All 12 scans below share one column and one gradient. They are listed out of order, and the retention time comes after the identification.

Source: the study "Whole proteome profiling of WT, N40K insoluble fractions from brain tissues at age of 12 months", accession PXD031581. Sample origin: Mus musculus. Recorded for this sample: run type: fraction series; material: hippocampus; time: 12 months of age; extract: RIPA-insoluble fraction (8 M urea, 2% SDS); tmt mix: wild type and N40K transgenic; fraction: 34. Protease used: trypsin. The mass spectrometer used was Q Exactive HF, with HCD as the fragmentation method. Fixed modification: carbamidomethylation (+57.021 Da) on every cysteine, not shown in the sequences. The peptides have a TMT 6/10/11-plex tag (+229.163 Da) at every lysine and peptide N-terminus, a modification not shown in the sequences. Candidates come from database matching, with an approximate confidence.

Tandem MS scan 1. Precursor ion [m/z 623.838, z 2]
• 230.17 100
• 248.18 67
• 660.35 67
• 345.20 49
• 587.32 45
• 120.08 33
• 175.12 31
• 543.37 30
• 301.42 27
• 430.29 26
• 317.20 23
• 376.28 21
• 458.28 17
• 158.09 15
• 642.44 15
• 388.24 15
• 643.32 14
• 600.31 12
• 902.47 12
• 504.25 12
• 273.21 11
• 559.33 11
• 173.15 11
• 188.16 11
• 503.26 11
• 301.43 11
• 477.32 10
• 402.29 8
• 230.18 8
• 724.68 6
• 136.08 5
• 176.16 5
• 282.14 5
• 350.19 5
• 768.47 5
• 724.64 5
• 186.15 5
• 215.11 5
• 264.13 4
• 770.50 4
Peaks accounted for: {"120.08": "imm(F)", "158.09": "y1-NH3", "175.12": "y1", "215.11": "y2-NH3", "230.17": "tag ion", "264.13": "internal PPS-H2O", "282.14": "internal PPS", "317.20": "a1", "345.20": "b1", "430.29": "a2", "458.28": "b2", "559.33": "a3", "587.32": "b3", "643.32": "y6-NH3", "660.35": "y6", "902.47": "y8"}
Peptide: DLEPPSFGR - 98%
Eluted at 47.1 min

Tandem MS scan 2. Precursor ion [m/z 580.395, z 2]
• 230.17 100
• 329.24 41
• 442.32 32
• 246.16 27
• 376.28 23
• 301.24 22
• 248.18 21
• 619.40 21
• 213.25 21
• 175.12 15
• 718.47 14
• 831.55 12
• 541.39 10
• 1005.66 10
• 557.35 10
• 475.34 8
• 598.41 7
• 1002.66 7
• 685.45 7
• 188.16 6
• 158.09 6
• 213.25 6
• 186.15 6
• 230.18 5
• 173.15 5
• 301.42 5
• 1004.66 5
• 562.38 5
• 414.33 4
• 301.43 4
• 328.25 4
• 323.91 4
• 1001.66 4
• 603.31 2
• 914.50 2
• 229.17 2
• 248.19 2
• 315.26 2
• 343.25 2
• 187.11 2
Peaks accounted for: {"187.11": "internal SV", "230.17": "tag ion", "301.24": "a1", "329.24": "b1", "376.28": "y1", "414.33": "a2", "442.32": "b2", "475.34": "y2", "541.39": "b3", "562.38": "y3", "598.41": "b4", "619.40": "y4", "685.45": "b5", "718.47": "y5", "831.55": "y6"}
Peptide: VLVGSVK - 85% or VIVGSVK - 10%
Eluted at 45.9 min

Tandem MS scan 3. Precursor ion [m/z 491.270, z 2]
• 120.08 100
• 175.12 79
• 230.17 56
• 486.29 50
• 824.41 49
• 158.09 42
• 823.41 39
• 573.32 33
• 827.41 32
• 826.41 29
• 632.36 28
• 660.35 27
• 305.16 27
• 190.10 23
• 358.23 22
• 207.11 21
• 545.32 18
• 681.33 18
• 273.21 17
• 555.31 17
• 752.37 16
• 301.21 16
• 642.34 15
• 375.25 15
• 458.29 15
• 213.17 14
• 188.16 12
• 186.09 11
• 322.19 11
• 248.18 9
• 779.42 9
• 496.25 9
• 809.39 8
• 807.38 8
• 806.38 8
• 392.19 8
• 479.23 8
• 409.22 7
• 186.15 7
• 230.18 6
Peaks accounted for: {"120.08": "imm(F)", "158.09": "y1-NH3", "175.12": "y1", "186.09": "internal GQ", "230.17": "tag ion", "273.21": "a1", "301.21": "b1", "305.16": "y2-NH3", "322.19": "y2", "358.23": "b2", "392.19": "y3-NH3", "409.22": "y3", "458.29": "a3", "479.23": "y4-NH3", "486.29": "b3", "496.25": "y4", "545.32": "a4", "555.31": "b4-H2O", "573.32": "b4", "632.36": "a5", "642.34": "b5-H2O", "660.35": "b5", "681.33": "y6"}
Peptide: AGQSSFR - 99%
Eluted at 17.9 min

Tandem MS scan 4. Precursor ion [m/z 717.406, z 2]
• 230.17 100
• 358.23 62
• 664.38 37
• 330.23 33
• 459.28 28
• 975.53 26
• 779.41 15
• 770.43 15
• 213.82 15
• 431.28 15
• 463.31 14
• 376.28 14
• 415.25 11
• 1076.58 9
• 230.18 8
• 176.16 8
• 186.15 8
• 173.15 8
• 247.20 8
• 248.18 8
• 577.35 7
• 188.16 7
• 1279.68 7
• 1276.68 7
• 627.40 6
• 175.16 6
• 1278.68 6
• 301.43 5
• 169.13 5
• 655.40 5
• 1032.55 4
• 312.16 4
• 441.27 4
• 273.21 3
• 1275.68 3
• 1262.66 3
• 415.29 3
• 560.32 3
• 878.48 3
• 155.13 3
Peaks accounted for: {"230.17": "tag ion", "312.16": "internal PVD", "330.23": "a1", "358.23": "b1", "376.28": "y1", "431.28": "a2", "441.27": "b2-H2O", "459.28": "b2", "463.31": "y2", "560.32": "y3-NH3", "577.35": "y3", "627.40": "a4", "655.40": "b4", "664.38": "y4", "770.43": "b5", "779.41": "y5", "878.48": "y6", "975.53": "y7", "1076.58": "y8"}
Peptide: QTPVDSNSK - 99%
Eluted at 22.2 min

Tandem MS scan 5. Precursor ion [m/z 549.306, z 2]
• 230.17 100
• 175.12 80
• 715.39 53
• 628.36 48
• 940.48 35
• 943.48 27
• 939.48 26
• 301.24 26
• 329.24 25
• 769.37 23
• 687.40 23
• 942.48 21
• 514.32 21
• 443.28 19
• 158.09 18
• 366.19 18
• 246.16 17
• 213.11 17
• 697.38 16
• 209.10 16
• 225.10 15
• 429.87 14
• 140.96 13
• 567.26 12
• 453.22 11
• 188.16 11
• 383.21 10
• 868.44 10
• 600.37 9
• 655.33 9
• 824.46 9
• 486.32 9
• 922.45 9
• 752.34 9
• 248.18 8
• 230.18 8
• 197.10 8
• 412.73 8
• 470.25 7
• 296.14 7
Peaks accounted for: {"158.09": "y1-NH3", "175.12": "y1", "197.10": "internal SH-CO", "209.10": "internal HA", "225.10": "internal SH", "230.17": "tag ion", "246.16": "y2", "296.14": "internal SHA", "301.24": "a1", "329.24": "b1", "366.19": "y3-NH3", "383.21": "y3", "443.28": "b2", "453.22": "y4-NH3", "470.25": "y4", "486.32": "a3", "514.32": "b3", "567.26": "y5-NH3", "600.37": "a4", "628.36": "b4", "655.33": "y6", "687.40": "a5", "697.38": "b5-H2O", "715.39": "b5", "752.34": "y7-NH3", "769.37": "y7"}
Peptide: VNANSHAR - 99%
Eluted at 13.7 min

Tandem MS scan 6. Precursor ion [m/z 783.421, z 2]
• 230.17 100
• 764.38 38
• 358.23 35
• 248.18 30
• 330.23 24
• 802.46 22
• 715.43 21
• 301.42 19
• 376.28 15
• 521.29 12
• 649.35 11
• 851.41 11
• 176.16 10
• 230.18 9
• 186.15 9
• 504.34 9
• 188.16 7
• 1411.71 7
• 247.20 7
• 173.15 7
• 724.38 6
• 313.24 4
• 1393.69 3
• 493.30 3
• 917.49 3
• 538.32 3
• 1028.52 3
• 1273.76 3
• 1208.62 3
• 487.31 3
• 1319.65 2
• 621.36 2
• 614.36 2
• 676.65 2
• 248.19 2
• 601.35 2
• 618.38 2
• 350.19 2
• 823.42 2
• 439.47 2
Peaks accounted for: {"230.17": "tag ion", "330.23": "a1", "358.23": "b1", "376.28": "y1", "487.31": "y2-NH3", "493.30": "a2", "504.34": "y2", "521.29": "b2", "601.35": "y3-NH3", "618.38": "y3", "621.36": "a3", "649.35": "b3", "715.43": "y4", "764.38": "b4", "802.46": "y5", "823.42": "a5", "851.41": "b5", "917.49": "y6", "1028.52": "y7-NH3", "1208.62": "y8"}
Peptide: QYQDSPNQK - 99%
Eluted at 21.6 min

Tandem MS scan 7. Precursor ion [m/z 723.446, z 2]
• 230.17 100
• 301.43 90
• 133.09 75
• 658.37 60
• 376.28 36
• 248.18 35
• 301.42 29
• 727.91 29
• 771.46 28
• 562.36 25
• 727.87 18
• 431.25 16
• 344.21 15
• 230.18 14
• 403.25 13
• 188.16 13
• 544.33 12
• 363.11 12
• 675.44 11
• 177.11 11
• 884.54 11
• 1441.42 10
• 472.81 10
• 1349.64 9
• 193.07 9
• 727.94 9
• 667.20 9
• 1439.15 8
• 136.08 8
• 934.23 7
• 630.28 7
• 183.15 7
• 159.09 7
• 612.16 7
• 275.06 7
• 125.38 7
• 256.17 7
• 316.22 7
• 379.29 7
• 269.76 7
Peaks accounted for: {"159.09": "imm(W)", "230.17": "tag ion", "316.22": "a1", "344.21": "b1", "376.28": "y1", "403.25": "a2", "431.25": "b2", "544.33": "b3", "562.36": "y2", "658.37": "b4", "675.44": "y3", "771.46": "b5", "884.54": "b6"}
Peptide: NSINILWK - 99%
Eluted at 80.1 min

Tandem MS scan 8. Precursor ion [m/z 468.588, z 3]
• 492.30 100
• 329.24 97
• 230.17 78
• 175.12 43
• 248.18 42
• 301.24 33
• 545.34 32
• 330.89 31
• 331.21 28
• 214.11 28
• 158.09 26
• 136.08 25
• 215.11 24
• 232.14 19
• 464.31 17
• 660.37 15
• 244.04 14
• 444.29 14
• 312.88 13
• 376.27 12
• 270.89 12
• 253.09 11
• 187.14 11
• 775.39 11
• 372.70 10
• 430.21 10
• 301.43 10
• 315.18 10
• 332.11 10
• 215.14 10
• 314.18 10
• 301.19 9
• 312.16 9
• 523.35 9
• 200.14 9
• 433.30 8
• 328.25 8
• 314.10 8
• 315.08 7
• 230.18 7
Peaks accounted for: {"136.08": "imm(Y)", "158.09": "y1-NH3", "175.12": "y1", "187.14": "internal TL-CO", "215.11": "y2-NH3", "215.14": "internal TL", "230.17": "tag ion", "232.14": "y2", "253.09": "internal HD", "301.24": "a1", "314.10": "internal DDT-H2O", "314.18": "y3-NH3", "315.18": "b3^2", "329.24": "b1", "331.21": "y3", "332.11": "internal DDT", "372.70": "b4^2", "430.21": "b5^2", "444.29": "y4", "464.31": "a2", "492.30": "b2", "545.34": "y5", "660.37": "y6", "775.39": "y7"}
Peptide: VYHDDTLVGR - 99%
Eluted at 28.8 min

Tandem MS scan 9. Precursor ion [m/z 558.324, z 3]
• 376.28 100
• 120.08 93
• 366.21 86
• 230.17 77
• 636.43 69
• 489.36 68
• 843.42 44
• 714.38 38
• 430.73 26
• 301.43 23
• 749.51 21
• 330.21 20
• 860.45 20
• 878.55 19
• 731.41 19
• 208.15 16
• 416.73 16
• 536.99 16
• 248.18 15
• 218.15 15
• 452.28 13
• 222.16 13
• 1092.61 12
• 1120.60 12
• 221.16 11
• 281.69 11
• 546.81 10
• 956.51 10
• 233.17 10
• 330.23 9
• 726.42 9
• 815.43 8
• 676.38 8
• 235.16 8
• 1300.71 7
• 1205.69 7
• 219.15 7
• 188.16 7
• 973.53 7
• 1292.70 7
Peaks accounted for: {"120.08": "imm(F)", "230.17": "tag ion", "376.28": "y1", "489.36": "y2", "536.99": "precursor-CH4SO^3", "636.43": "y3", "731.41": "b4-CH4SO", "749.51": "y4", "860.45": "b5-CH4SO", "878.55": "y5", "973.53": "b6-CH4SO", "1120.60": "b7-CH4SO"}
Peptide: M(+15.99)RFDEIFLK - 99%
Eluted at 71.0 min

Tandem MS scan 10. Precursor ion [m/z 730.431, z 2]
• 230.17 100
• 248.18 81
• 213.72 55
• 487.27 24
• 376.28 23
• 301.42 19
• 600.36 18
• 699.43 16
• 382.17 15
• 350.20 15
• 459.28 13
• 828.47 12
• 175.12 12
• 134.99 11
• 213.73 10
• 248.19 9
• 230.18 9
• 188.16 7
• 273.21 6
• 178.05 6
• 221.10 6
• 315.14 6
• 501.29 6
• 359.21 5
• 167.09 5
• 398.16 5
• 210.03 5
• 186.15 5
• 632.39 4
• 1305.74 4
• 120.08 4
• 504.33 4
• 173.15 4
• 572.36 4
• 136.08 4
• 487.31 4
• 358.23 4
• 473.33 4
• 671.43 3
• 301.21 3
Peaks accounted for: {"230.17": "tag ion", "273.21": "a1", "301.21": "b1", "358.23": "b2", "376.28": "y1", "459.28": "a3", "487.27": "b3", "504.33": "y2", "572.36": "a4", "600.36": "b4", "632.39": "y3", "671.43": "a5", "699.43": "b5", "828.47": "b6"}
Peptide: AGELVEQQK - 99%
Eluted at 34.2 min

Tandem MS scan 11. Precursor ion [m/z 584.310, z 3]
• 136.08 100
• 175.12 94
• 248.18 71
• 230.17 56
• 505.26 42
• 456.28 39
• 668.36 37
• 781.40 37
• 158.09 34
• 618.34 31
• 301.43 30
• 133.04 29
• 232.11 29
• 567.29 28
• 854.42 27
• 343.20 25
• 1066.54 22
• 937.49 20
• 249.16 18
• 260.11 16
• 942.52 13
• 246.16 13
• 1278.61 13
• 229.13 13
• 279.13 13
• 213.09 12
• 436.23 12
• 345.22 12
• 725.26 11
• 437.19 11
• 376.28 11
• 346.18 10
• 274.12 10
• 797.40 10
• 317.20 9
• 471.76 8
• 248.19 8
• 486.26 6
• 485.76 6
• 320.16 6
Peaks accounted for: {"133.04": "imm(C(cam))", "136.08": "imm(Y)", "158.09": "y1-NH3", "175.12": "y1", "213.09": "internal PD", "229.13": "y2-NH3", "230.17": "tag ion", "232.11": "internal CV-CO", "246.16": "y2", "260.11": "internal CV", "274.12": "internal IC", "317.20": "b1", "320.16": "internal GVY", "343.20": "b4^2", "345.22": "y3", "436.23": "b6^2", "437.19": "internal YIC", "456.28": "b2-NH3", "485.76": "b7^2", "486.26": "b7^2 iso1", "505.26": "y4", "567.29": "b8^2", "618.34": "y5", "668.36": "b4-NH3", "781.40": "y6", "797.40": "b5-NH3", "854.42": "b6-NH3", "937.49": "y8", "1066.54": "y9", "1278.61": "y11"}
Peptide: SRPDEGVYICVAR - 99%
Eluted at 36.9 min

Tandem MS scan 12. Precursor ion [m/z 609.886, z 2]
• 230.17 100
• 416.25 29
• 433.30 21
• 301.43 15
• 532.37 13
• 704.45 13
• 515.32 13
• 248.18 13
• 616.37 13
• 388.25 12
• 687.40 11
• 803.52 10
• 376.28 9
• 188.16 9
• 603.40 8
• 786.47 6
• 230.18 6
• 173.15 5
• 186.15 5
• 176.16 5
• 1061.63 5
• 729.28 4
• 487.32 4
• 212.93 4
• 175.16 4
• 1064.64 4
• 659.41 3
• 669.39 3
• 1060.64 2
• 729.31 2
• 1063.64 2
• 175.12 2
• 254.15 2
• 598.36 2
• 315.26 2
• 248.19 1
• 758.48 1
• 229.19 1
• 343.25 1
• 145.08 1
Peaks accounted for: {"230.17": "tag ion", "376.28": "y1", "388.25": "a1", "416.25": "b1", "433.30": "y2", "487.32": "a2", "515.32": "b2", "532.37": "y3", "598.36": "b3-H2O", "603.40": "y4", "616.37": "b3", "659.41": "a4", "669.39": "b4-H2O", "687.40": "b4", "704.45": "y5", "758.48": "a5", "786.47": "b5", "803.52": "y6"}
Peptide: WVTAVGK - 99%
Eluted at 51.3 min